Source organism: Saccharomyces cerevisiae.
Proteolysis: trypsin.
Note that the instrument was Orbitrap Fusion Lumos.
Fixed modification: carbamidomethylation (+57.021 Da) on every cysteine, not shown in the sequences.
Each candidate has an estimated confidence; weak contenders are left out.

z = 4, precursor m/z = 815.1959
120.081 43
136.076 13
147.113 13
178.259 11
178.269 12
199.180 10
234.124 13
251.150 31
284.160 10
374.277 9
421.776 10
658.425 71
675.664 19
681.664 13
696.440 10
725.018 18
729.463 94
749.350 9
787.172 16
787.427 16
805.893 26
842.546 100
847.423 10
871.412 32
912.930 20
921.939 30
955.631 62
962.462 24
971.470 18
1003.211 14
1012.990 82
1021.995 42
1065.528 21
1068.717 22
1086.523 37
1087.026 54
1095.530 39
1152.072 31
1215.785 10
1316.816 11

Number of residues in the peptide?
28 amino acid residues.

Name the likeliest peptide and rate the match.
#1 LHDENLMVQRTCLMTVTFLILAGQVKVK [secure]

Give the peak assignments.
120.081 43 imm F
136.076 13 ?
147.113 13 y1
178.259 11 ?
178.269 12 ?
199.180 10 ?
234.124 13 ?
251.150 31 b2
284.160 10 ?
374.277 9 y3
421.776 10 y8 2+
658.425 71 y6
675.664 19 ?
681.664 13 b17 3+
696.440 10 ?
725.018 18 ?
729.463 94 y7
749.350 9 b12 2+
787.172 16 ?
787.427 16 ?
805.893 26 b13 2+
842.546 100 y8
847.423 10 ?
871.412 32 b14 2+
912.930 20 b15-H2O 2+
921.939 30 b15 2+
955.631 62 y9
962.462 24 b16-H2O 2+
971.470 18 b16 2+
1003.211 14 y26 3+
1012.990 82 b17-H2O 2+
1021.995 42 b17 2+
1065.528 21 ?
1068.717 22 y10
1086.523 37 b18-H2O 2+
1087.026 54 b18-NH3 2+
1095.530 39 b18 2+
1152.072 31 b19 2+
1215.785 10 y11
1316.816 11 ?

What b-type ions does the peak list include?
b2, b12, b13, b14, b15, b16, b17, b18 and b19.

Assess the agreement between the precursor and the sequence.
The expected m/z is 815.1947, making the error +1.4 ppm.

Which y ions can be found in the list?
y1, y3, y6, y7, y8, y9, y10, y11 and y26.